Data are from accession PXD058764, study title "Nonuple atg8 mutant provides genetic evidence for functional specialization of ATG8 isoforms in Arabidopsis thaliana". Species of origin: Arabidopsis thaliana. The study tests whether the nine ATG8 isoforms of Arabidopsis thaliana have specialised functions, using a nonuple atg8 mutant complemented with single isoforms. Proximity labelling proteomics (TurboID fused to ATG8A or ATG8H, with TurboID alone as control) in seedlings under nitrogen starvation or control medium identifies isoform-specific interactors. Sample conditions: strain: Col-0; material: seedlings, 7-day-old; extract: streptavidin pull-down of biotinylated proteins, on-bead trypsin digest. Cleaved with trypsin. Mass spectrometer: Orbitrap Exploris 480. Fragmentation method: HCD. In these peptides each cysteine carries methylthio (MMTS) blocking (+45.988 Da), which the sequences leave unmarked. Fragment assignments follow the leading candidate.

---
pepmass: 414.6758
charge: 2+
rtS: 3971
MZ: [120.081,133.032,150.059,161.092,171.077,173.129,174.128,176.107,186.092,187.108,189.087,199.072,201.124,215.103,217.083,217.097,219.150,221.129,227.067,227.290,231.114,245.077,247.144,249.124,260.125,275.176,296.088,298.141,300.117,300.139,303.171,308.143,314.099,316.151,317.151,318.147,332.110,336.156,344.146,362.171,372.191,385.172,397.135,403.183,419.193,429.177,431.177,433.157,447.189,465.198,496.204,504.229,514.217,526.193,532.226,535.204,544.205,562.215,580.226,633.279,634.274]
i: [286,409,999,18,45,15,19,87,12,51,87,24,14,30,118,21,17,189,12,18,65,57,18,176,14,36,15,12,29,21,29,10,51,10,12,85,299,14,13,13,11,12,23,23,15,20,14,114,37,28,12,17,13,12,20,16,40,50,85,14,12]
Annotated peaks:
m/z 120.081: F immonium
m/z 150.059: y1
m/z 161.092: int TS-28
m/z 171.077: int TS-18
m/z 187.108: int DV-28
m/z 189.087: int TS
m/z 199.072: int SE-18
m/z 215.103: int DV
m/z 217.083: int SE
m/z 221.129: a2
m/z 227.067: int ED-18
m/z 231.114: b2-18
m/z 245.077: int ED
m/z 249.124: b2
m/z 314.099: int SED-18
m/z 318.147: b3-18
m/z 332.110: int SED
m/z 336.156: b3
m/z 344.146: int EDV
m/z 431.177: int SEDV
m/z 433.157: int TSED
m/z 447.189: b4-18
m/z 465.198: b4
m/z 562.215: b5-18
m/z 580.226: b5
Sequences that fit:
  FTSEDVM | 90%
Mass error: -0.1 ppm | Intensity explained: 73% | Backbone bonds with an ion: 5 of 6 | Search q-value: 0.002 | Taxon: Arabidopsis thaliana